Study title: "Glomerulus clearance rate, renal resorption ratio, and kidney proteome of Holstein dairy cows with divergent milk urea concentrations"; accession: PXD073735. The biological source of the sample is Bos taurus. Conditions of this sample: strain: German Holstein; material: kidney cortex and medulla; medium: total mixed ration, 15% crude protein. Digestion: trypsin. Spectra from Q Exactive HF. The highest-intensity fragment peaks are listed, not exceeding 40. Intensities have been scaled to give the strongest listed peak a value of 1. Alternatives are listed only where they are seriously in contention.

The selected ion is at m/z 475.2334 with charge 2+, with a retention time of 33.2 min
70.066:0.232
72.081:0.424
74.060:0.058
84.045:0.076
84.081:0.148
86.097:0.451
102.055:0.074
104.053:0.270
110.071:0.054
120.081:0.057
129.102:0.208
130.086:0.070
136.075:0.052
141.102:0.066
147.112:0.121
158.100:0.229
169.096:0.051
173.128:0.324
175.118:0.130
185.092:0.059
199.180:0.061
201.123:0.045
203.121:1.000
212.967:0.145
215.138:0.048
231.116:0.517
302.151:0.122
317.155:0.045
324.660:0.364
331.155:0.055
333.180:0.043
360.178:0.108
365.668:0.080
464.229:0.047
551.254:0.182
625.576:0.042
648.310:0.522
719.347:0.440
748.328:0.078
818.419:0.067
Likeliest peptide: MVAPSMASR
ID confidence: near certain
Modified residues: none | Molecular formula: C38H68N12O12S2 | Mass error: +0.1 ppm | Explained intensity: 64% | Bonds covered: 6 of 8 | Observed mass: 948.452 Da
Peak annotations:
70.066:0.232 (immonium P)
72.081:0.424 (immonium V)
74.060:0.058 (unknown)
84.045:0.076 (unknown)
84.081:0.148 (unknown)
86.097:0.451 (unknown)
102.055:0.074 (unknown)
104.053:0.270 (immonium M)
110.071:0.054 (unknown)
120.081:0.057 (unknown)
129.102:0.208 (unknown)
130.086:0.070 (unknown)
136.075:0.052 (unknown)
141.102:0.066 (AP-28 internal)
147.112:0.121 (unknown)
158.100:0.229 (unknown)
169.096:0.051 (AP internal)
173.128:0.324 (unknown)
175.118:0.130 (y1)
185.092:0.059 (PS internal)
199.180:0.061 (unknown)
201.123:0.045 (unknown)
203.121:1.000 (a2)
212.967:0.145 (unknown)
215.138:0.048 (unknown)
231.116:0.517 (b2)
302.151:0.122 (b3)
317.155:0.045 (unknown)
324.660:0.364 (y6^2)
331.155:0.055 (unknown)
333.180:0.043 (unknown)
360.178:0.108 (y7^2)
365.668:0.080 (unknown)
464.229:0.047 (y4)
551.254:0.182 (y5)
625.576:0.042 (unknown)
648.310:0.522 (y6)
719.347:0.440 (y7)
748.328:0.078 (unknown)
818.419:0.067 (y8)